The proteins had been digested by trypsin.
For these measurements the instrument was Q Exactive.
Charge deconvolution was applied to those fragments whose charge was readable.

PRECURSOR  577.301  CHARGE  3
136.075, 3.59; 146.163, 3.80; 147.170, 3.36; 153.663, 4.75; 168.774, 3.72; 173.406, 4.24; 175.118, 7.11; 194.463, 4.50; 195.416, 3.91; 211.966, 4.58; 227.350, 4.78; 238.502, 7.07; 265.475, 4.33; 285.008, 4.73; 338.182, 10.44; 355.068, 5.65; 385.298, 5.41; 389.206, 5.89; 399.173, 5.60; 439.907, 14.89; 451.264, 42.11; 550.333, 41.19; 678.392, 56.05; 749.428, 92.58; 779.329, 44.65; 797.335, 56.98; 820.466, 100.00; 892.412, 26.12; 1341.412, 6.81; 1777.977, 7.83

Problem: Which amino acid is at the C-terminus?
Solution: R, that is, arginine.

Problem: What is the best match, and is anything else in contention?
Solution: LGHSAEDSIAAQVLYR [99%]

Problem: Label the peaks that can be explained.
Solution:
y1	175.118
y2	338.182
y3	451.264
y4	550.333
y5	678.392
y6	749.428
y7	820.466
b8	797.335
b8++	399.173
b8-H2O	779.329
b9-H2O	892.412
immonium Y	136.075